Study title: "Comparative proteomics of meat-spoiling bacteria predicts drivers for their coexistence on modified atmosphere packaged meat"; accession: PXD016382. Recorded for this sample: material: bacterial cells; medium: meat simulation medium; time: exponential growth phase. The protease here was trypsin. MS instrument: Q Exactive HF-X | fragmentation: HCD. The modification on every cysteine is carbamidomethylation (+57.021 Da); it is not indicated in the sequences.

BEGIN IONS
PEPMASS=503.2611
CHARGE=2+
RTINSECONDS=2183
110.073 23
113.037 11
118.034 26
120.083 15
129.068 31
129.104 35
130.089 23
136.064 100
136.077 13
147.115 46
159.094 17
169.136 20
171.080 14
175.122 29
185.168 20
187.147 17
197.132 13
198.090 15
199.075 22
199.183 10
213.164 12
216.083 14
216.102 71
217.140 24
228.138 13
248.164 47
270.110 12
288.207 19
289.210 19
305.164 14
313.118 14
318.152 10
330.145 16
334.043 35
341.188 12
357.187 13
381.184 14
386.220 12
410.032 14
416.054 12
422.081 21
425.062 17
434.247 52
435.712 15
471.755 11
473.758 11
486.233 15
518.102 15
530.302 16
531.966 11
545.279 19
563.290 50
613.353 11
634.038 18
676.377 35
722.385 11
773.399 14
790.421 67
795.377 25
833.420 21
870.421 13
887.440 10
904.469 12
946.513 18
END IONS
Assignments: y1 +K 147.115, y2 +T 248.164, y3 +W 434.247, y4 +E 563.290, y5 +L 676.377, y6 +N 790.421, y7 +N 904.469, b2 +TN 216.102, b3 +N 330.145, y1-H2O 129.104, y1-NH3 130.089, y4-H2O 545.279, y6-NH3 773.399, y7-NH3 887.440, b2-H2O 198.090, b2-NH3 199.075, b3-NH3 313.118, W immonium 159.094
Best match: TNNLEWTK [0.99]
Molecular formula: C44H68N12O15
Calculated monoisotopic mass: 1004.4927 Da
Precursor mass error: +14.8 ppm
Share of listed intensity explained: 40%
Bonds covered: 7 of 7
Peptide ends: one end was not made by the enzyme
Order taken from the database: none